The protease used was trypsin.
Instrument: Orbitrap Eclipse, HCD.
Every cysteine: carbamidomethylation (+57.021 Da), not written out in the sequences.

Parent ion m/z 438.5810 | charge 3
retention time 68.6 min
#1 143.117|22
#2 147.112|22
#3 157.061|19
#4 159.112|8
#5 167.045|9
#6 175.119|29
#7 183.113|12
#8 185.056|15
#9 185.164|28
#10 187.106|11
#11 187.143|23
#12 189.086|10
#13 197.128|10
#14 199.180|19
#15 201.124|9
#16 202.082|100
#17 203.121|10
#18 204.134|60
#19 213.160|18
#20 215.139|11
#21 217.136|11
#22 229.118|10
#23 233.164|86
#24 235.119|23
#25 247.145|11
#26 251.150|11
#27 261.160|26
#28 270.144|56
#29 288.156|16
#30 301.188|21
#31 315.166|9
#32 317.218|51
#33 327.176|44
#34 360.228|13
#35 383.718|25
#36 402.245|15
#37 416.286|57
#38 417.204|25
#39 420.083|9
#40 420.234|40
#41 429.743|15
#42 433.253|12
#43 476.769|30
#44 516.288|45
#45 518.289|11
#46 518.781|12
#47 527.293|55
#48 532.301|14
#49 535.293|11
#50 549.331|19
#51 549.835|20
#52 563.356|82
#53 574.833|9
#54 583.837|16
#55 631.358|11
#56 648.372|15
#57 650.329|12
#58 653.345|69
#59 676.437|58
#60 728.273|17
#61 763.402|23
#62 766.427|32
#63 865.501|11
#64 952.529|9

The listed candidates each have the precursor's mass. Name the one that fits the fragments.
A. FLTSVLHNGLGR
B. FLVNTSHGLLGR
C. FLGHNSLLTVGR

Answer: A
b and y ions that find a matching peak: 14 for A, 5 for B and 4 for C.

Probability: 99%
Peak assignments: 175.119 [y1], 233.164 [a2], 261.160 [b2], 270.144 [int(TSV-H2O)], 288.156 [int(TSV)], 327.176 [y6^2+], 383.718 [y7^2+], 402.245 [y4], 433.253 [y8^2+], 476.769 [y9^2+], 516.288 [y5], 518.289 [y10-H2O^2+], 518.781 [y10-NH3^2+], 527.293 [y10^2+], 574.833 [y11-H2O^2+], 583.837 [y11^2+], 653.345 [y6], 766.427 [y7], 865.501 [y8], 952.529 [y9]